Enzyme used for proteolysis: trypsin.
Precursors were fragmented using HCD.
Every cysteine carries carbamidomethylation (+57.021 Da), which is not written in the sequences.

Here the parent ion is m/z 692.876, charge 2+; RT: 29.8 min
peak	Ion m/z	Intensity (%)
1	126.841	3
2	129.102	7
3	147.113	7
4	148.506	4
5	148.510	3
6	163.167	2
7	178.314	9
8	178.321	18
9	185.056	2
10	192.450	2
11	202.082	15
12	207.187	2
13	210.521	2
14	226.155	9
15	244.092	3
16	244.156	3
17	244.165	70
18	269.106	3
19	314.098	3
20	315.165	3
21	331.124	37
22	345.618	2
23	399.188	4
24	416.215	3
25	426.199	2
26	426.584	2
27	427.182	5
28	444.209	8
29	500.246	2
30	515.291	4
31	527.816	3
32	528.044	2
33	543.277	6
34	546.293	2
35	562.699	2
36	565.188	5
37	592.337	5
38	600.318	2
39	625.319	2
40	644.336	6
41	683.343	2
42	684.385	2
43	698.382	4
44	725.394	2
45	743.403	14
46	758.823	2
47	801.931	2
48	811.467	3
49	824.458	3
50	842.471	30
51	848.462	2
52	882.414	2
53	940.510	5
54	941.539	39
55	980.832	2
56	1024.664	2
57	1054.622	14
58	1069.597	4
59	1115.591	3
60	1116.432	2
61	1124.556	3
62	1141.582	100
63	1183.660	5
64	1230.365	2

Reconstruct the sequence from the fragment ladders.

Converting the precursor at m/z 692.876 (2+) to neutral mass gives 1383.737 Da.

y ions: C-terminus first, starting mass water plus a proton (19.018):
y1 147.113: +128.095 = K
y2 244.165: +97.052 = P
y4 515.291: +271.126 = tentatively D + R, order unknown
y5 644.336: +129.045 = E
y6 743.403: +99.067 = V
y7 842.471: +99.068 = V
y8 941.539: +99.068 = V
y9 1054.622: +113.083 = L/I
y10 1183.660: +129.038 = E
Whole peptide (MH+) minus the last y ion: 201.08 = tentatively N + S, order unknown

The b series is read from the N-terminus and starts from a proton (1.007):
b2 202.082: +201.075 = tentatively N + S, order unknown
b3 331.124: +129.042 = E
b4 444.209: +113.085 = L/I
b5 543.277: +99.068 = V
b 1141.582: +598.305 = a gap that this step does not resolve
Mass difference, last b ion to MH+ minus H2O: 225.15 = tentatively K + P, order unknown

These steps get as far as [201.075 Da]ELVVVE[271.126 Da]PK, leaving the gaps open. Leu and Ile weigh the same, so both are written L.

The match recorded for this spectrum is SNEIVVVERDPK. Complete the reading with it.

201.075 Da is SN, whose residues add up to 201.075.
271.126 Da is RD, whose residues add up to 271.128.
Calculated mass 1383.736 Da; observed 1383.737 Da.

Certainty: 0.99
Labelled peaks:
147.113	y1 +K
244.165	y2 +P
515.291	y4 +RD
644.336	y5 +E
743.403	y6 +V
842.471	y7 +V
941.539	y8 +V
1054.622	y9 +I
527.816	y9^2+
1183.660	y10 +E
592.337	y10^2+
202.082	b2 +SN
331.124	b3 +E
444.209	b4 +I
543.277	b5 +V
1141.582	b10
129.102	y1-H2O
226.155	y2-H2O
725.394	y6-H2O
824.458	y7-H2O
185.056	b2-NH3
314.098	b3-NH3
426.199	b4-H2O
427.182	b4-NH3
625.319	b6-NH3
1124.556	b10-NH3
416.215	a4
244.092	NE internal
500.246	VERD internal